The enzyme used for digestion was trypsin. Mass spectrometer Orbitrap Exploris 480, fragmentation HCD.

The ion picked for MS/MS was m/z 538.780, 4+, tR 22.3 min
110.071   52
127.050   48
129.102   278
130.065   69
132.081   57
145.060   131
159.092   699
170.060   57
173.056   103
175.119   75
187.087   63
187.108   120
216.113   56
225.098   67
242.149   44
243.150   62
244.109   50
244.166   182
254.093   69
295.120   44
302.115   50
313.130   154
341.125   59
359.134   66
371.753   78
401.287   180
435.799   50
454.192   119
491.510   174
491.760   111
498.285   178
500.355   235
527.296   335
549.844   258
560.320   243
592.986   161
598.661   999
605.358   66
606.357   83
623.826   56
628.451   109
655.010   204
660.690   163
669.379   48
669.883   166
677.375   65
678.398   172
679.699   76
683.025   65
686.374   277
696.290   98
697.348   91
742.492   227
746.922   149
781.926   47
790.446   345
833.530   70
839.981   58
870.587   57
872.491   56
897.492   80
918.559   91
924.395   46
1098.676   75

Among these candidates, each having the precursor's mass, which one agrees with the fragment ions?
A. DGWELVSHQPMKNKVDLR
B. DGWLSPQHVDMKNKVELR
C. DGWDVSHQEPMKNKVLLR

C, DGWDVSHQEPMKNKVLLR. The counts of b and y ions that match are 7 for A, 7 for B and 23 for C.

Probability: 99%
Matched peaks:
immonium H: 110.071
a2: 145.060
immonium W: 159.092
b2: 173.056
y1: 175.119
internal-VS: 187.108
internal-GW-CO: 216.113
internal-SH: 225.098
internal-GW: 244.109
internal-WD: 302.115
b3-H2O: 341.125
b3: 359.134
y6++: 371.753
y3: 401.287
y7++: 435.799
b8-H2O++: 454.192
y12+++: 498.285
y4: 500.355
y13+++: 527.296
y9++: 549.844
y14+++: 560.320
y15+++: 598.661
y10-H2O++: 605.358
y5: 628.451
y16+++: 660.690
y11-H2O++: 669.379
y11-NH3++: 669.883
y11++: 678.398
y17+++: 679.699
y6: 742.492
y12++: 746.922
y13-NH3++: 781.926
y13++: 790.446
y14++: 839.981
y7: 870.587
y15++: 897.492
y9: 1098.676